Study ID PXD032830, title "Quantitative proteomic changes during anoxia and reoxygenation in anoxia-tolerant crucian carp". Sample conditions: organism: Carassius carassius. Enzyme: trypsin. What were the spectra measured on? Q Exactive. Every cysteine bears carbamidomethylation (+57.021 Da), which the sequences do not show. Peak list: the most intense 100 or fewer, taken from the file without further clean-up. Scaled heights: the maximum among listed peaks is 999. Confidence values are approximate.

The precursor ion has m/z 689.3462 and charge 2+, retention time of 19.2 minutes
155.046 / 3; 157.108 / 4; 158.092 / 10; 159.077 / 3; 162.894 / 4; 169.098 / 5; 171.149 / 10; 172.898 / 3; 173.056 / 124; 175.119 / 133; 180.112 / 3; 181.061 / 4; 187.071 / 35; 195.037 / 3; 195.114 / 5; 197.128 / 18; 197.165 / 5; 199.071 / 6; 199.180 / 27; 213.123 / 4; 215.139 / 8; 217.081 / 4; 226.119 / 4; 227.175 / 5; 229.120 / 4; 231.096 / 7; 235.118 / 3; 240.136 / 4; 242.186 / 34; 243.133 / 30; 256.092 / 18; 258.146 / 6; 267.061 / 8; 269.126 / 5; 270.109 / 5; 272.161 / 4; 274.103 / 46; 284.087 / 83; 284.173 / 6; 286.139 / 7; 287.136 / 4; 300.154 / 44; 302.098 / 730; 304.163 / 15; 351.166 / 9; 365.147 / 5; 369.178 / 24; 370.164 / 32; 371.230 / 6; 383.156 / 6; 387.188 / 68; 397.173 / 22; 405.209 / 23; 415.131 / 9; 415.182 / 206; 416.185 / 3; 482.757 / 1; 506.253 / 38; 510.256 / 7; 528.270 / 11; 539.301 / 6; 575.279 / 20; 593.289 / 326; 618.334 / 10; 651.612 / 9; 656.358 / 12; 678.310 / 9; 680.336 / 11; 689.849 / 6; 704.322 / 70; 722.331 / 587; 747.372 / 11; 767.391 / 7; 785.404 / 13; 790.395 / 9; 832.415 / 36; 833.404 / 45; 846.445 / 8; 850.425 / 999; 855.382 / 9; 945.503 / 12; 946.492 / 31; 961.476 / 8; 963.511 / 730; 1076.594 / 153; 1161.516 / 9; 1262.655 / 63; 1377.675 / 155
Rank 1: DGEIIKESTTER
ID confidence: 0.99
Mods: none; Matched intensity: 91%; Backbone bonds with an ion: 11 of 11; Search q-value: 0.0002
Peak assignments: 155.046 b2-H2O, 157.108 y1-H2O, 158.092 y1-NH3, 159.077 internal GE-CO, 173.056 b2, 175.119 y1, 187.071 internal GE, 199.071 internal ES-H2O, 199.180 internal II-CO, 215.139 internal EI-CO, 217.081 internal ES, 227.175 internal II, 231.096 internal TE, 240.136 internal KE-H2O, 242.186 internal IK, 243.133 internal EI, 258.146 internal KE, 274.103 a3, 284.087 b3-H2O, 287.136 y2-NH3, 300.154 internal GEI, 302.098 b3, 304.163 y2, 371.230 internal IKE, 387.188 a4, 397.173 b4-H2O, 405.209 y3, 415.182 b4, 416.185 b4 iso1, 506.253 y4, 510.256 b5-H2O, 528.270 b5, 575.279 y5-H2O, 593.289 y5, 656.358 b6, 680.336 prec-H2O(2+), 704.322 y6-H2O, 722.331 y6, 767.391 b7-H2O, 785.404 b7, 832.415 y7-H2O, 833.404 y7-NH3, 850.425 y7, 945.503 y8-H2O, 946.492 y8-NH3, 963.511 y8, 1076.594 y9, 1262.655 y11